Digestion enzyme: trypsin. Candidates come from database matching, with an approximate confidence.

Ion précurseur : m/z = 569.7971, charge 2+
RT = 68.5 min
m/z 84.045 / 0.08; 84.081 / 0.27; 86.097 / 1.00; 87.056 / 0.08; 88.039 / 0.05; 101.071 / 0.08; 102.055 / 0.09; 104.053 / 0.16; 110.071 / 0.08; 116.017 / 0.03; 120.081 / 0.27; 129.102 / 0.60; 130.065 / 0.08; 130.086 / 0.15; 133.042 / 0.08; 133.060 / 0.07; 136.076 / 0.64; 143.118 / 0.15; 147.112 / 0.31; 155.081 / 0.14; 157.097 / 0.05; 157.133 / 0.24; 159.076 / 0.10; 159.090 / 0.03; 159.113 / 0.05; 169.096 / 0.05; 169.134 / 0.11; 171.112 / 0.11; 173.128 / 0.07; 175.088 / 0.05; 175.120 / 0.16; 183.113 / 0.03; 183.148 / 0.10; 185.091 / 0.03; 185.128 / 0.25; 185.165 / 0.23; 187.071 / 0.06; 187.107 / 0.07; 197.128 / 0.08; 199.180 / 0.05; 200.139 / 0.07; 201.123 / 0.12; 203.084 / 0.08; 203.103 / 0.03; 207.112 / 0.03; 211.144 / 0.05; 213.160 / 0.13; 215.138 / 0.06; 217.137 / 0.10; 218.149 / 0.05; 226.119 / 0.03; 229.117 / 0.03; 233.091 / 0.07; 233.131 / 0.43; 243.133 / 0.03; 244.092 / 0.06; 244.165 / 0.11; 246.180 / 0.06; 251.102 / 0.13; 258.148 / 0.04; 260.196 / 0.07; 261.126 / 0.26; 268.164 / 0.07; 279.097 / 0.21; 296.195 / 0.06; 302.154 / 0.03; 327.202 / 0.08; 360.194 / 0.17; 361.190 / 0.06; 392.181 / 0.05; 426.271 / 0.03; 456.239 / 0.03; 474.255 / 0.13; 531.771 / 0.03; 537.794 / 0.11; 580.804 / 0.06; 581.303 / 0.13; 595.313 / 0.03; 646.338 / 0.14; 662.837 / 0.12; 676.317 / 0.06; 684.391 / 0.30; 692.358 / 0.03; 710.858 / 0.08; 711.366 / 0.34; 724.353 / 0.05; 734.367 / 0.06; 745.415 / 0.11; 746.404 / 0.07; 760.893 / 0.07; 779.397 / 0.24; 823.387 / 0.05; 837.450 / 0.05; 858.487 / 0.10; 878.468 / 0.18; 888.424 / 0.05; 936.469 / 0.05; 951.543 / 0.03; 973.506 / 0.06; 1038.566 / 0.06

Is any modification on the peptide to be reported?
Yes, record oxidation on M1.

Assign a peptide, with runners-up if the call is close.
M[Oxidation]LVSATEMLK
Confidence: 99%
Not ruled out: none

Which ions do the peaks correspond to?
ion	m/z
immonium E-H2O	84.045
immonium K-NH3	84.081
immonium L/I	86.097
immonium E	102.055
immonium M	104.053
y1-H2O	129.102
y1-NH3	130.086
y1	147.112
b2-CH4SO	197.128
a2	233.131
y2	260.196
b2	261.126
b3-CH4SO	296.195
b3	360.194
p-CH4SO++	537.794
y6	692.358
y7	779.397
y8	878.468

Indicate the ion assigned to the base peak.
Identity of m/z 86.097: immonium L/I - the immonium ion of leucine or isoleucine.

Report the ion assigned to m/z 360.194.
The peak at m/z 360.194 belongs to b3, i.e. the first 3 residues (MLV), charge 1+.